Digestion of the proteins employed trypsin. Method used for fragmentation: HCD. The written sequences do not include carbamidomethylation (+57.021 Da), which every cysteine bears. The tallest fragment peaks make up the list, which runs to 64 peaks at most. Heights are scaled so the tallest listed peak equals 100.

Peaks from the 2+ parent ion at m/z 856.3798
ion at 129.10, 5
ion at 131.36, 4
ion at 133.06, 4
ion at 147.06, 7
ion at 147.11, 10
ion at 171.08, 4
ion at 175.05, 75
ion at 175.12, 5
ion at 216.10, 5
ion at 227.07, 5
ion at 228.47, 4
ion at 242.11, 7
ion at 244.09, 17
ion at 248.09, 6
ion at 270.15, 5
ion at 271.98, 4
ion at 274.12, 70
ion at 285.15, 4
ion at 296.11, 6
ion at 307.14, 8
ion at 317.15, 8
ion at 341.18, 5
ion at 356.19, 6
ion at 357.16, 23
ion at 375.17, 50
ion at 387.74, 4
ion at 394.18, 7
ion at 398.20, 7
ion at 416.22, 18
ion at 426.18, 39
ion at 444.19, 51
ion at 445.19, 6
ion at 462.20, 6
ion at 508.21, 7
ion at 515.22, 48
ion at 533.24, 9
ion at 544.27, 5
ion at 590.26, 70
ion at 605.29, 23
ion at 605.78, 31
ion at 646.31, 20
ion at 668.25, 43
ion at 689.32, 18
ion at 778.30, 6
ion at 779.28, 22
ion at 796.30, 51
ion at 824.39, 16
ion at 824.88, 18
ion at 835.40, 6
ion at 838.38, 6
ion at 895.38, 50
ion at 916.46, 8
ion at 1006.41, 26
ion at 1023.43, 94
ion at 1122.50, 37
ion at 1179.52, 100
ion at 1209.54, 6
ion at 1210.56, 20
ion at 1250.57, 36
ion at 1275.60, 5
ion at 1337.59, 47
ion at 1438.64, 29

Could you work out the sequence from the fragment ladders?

The neutral mass of the precursor (m/z 856.3798, 2+) is 1710.745 Da.

Take water plus a proton (19.018) as the start and read the y series from the C-terminus:
y1 147.11: +128.09 = K
y2 307.14: +160.03 = C(+57.02)
y3 394.18: +87.04 = S
y4 508.21: +114.03 = N
y5 668.25: +160.04 = C(+57.02)
y6 796.30: +128.05 = Q
y7 895.38: +99.08 = V
y8 1023.43: +128.05 = Q
y9 1122.50: +99.07 = V
y10 1179.52: +57.02 = G
y11 1250.57: +71.05 = A
y12 1337.59: +87.02 = S
y13 1438.64: +101.05 = T
Mass difference, last y ion to MH+: 273.11 = a gap that may be C(+57.02) + L/I, or S + W (this step gives no order)

b ladder from the N-terminus, baseline proton = 1.007:
b(n) 175.05: +174.04 = unidentified residues
b(n) 274.12: +99.07 = V
b(n) 375.17: +101.05 = T
b(n) 462.20: +87.03 = S
b(n) 533.24: +71.04 = A
b(n) 590.26: +57.02 = G
b(n) 689.32: +99.06 = V
b(n) 916.46: +227.14 = a gap that may be A + R, or L/I + N, or Q + V (this step gives no order)

Combined: (174.04 Da)VTSAGVQVQCNSCK. These steps give only the mass of each gap.

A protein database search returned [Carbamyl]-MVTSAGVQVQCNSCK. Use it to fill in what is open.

[Carbamyl]-M accounts for the 174.04 gap (calc. 174.046).
Peptide mass: 1710.749 Da (calculated).

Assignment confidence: 99%
Ion assignments:
y1 147.11
y2 307.14
y3 394.18
y4 508.21
y5 668.25
y6 796.30
y7 895.38
y8 1023.43
y9 1122.50
y10 1179.52
y11 1250.57
y12 1337.59
y13 1438.64
b1 175.05
b2 274.12
b3 375.17
b4 462.20
b5 533.24
b6 590.26
b7 689.32
b9 916.46
y1-18 129.10
y6-18 778.30
y6-17 779.28
y8-17 1006.41
b3-18 357.16
b4-18 444.19
b5-18 515.22
a1 147.06
internal SAG 216.10
internal GVQ 285.15
internal TSAG 317.15
internal QVQ 356.19